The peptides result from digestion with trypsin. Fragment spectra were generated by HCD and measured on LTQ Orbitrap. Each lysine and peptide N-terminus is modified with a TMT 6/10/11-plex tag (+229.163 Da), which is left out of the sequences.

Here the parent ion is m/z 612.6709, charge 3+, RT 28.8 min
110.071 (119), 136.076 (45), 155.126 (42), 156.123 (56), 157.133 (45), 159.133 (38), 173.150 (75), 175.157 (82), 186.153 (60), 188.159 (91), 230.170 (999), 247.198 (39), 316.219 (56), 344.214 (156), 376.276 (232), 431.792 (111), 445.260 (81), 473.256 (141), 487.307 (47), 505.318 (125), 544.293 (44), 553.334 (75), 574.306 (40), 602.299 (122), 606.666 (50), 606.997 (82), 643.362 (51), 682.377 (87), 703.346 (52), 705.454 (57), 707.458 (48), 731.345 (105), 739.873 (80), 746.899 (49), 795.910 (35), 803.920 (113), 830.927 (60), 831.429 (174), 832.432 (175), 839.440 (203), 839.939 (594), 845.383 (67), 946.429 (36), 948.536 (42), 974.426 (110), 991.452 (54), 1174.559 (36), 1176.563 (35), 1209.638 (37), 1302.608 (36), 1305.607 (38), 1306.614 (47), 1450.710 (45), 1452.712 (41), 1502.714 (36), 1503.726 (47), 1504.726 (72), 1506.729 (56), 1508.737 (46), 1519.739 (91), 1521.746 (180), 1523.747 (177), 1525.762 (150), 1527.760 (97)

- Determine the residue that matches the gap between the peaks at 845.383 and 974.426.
  The gap amounts to 129.043; the matching residue is glutamate (E) at residue mass 129.043.

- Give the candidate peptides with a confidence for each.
  NEEENEKEK [99%]

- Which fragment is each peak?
  whole tag 230.170, a1 316.219, b1 344.214, y1 376.276, y3++ 431.792, a2 445.260, b2 473.256, y2-H2O 487.307, y2 505.318, y5++ 553.334, a3 574.306, b3 602.299, p-H2O+++ 606.666, p-NH3+++ 606.997, y7++ 682.377, a4 703.346, b4 731.345, y8++ 746.899, b5 845.383, a6 946.429, b6 974.426

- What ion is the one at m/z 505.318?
  For m/z 505.318, the assignment is y2: the last 2 residues (EK), charge 1+.

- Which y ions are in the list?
  y1, y2, y3, y5, y7 and y8.

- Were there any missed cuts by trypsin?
  Uncut after K7; total 1.